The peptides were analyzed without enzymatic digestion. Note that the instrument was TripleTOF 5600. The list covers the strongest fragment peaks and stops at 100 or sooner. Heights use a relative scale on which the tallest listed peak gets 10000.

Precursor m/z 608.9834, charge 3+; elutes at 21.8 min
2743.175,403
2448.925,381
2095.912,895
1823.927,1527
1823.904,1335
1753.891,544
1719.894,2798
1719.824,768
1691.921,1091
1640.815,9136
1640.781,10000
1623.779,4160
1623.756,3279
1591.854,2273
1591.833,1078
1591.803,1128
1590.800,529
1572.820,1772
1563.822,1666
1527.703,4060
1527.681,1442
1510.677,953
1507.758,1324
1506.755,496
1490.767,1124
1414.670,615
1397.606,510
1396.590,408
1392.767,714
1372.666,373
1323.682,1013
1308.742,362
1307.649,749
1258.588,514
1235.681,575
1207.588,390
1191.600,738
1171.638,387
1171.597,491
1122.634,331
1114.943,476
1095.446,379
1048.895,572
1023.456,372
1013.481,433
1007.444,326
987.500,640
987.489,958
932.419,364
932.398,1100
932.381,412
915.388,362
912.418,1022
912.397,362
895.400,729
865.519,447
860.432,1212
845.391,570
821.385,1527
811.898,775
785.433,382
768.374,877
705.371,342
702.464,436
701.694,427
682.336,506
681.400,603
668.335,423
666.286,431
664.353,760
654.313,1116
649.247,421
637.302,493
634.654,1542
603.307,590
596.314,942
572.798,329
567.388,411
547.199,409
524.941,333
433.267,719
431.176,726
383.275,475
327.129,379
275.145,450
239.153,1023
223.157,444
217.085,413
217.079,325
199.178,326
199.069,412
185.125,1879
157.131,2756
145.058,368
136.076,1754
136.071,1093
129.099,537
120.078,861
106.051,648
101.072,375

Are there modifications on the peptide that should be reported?
Nope.

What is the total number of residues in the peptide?
14 residues in total.

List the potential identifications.
ALLLRYYYDRYTQS
Match probability: 99%

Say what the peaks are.
* 106.051 = y1
* 136.076 = immonium Y
* 157.131 = a2
* 185.125 = b2
* 217.079 = y2-NH3
* 383.275 = internal-LLR
* 567.388 = b5
* 596.314 = internal-LRYY
* 603.307 = parent-NH3^3
* 637.302 = y5-NH3
* 654.313 = y5
* 664.353 = b10^2
* 811.898 = y12-H2O^2
* 860.432 = b13^2
* 915.388 = y7-NH3
* 932.419 = y7
* 1095.446 = y8
* 1171.597 = b9
* 1396.590 = y10-H2O
* 1397.606 = y10-NH3
* 1490.767 = b11
* 1510.677 = y11-NH3
* 1527.703 = y11
* 1563.822 = a12
* 1591.833 = b12
* 1623.779 = y12-NH3
* 1640.815 = y12
* 1719.894 = b13
* 1753.891 = y13